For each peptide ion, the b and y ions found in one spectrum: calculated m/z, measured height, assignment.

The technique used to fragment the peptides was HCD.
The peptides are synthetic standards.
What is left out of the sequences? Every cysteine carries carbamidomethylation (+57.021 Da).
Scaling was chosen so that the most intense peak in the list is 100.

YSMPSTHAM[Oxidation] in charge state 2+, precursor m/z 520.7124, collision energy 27
166.053 4 y1
237.090 1 y2
251.103 24 b2
330.145 18 y6++
374.149 4 y3
395.665 17 y7++
475.197 3 y4
562.229 7 y5
659.282 100 y6
790.322 23 y7
877.354 17 y8

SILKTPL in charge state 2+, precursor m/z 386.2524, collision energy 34
132.102 2 y1
201.123 19 b2
229.155 100 y2
314.207 1 b3
330.202 44 y3
442.302 2 b4
458.297 9 y4
543.350 6 b5
571.381 10 y5

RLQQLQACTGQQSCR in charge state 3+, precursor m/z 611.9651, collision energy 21
263.658 22 b4++
320.200 44 b5++
335.150 22 y2
339.653 11 y5++
368.164 11 y6++
384.230 78 b6++
398.251 22 b3
418.688 33 y7++
419.748 89 b7++
422.182 44 y3
498.703 56 y8++
499.764 33 b8++
526.310 67 b4
534.221 44 y9++
550.240 44 y4
598.251 22 y10++
639.394 56 b5
678.299 33 y5
706.857 22 b12++
735.320 100 y6
750.373 22 b13++
767.452 67 b6
836.368 89 y7
838.489 44 b7
996.399 56 y8
998.520 11 b8
1067.436 56 y9

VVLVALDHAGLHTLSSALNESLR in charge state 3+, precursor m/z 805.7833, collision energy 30
175.119 24 y1
199.144 67 b2
312.228 45 b3
411.297 7 b4
613.356 6 b12++
618.321 6 y5
664.352 100 y12++
720.894 9 y13++
731.405 9 y6
802.442 8 y7
853.453 21 y16++
889.474 9 y8
910.966 10 y17++
967.508 21 y18++
976.506 43 y9
1003.027 47 y19++
1052.561 22 y20++
1089.590 21 y10
1109.103 29 y21++
1190.638 18 y11
1327.696 24 y12
1497.802 8 y14